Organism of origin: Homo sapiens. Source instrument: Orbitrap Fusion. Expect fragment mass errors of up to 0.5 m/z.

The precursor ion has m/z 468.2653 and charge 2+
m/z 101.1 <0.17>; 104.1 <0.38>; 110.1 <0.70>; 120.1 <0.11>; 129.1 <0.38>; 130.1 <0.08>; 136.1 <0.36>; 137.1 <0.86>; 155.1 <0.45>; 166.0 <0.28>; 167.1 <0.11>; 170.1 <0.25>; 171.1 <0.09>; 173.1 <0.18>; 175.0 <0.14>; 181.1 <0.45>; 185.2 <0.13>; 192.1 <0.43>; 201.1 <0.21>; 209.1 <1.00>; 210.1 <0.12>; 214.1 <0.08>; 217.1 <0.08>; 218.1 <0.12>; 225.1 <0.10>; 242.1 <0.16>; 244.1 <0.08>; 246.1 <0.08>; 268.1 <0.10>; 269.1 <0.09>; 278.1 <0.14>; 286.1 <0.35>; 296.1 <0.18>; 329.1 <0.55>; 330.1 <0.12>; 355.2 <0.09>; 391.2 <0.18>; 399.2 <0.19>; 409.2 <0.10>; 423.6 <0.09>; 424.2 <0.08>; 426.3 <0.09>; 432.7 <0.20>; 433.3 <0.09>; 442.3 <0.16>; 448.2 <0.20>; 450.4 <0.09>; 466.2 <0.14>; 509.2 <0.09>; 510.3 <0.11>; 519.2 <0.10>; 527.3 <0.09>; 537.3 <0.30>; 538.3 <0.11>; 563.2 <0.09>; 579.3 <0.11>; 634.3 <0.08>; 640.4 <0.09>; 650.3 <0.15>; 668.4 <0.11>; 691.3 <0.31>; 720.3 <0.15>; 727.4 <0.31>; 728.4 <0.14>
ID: AHSIQIMK(+8.01)
Confidence: confident, 99%
Could also be: none found
Molecular formula: C34[13C]6H70N10[15N]2O11S | Precursor error: +1.1 ppm | Backbone bonds with an ion: 7 of 7 | Source protein: Large ribosomal subunit protein eL20 (RPL18A, Q02543) | Protein positions: 121-128 | Species: Homo sapiens | Residues whose order the peaks leave open: none
What each peak is: 104.1 [imm M], 110.1 [imm H], 137.1 [y1-H2O], 155.1 [y1], 181.1 [a2], 209.1 [b2], 268.1 [a3 or y2-H2O], 278.1 [b3-H2O], 286.1 [y2], 296.1 [b3], 399.2 [y3], 409.2 [b4], 432.7 [y7²⁺], 510.3 [y4-NH3], 519.2 [b5-H2O], 527.3 [y4], 537.3 [b5], 538.3 [b5 13C], 640.4 [y5], 650.3 [b6], 727.4 [y6], 728.4 [y6 13C]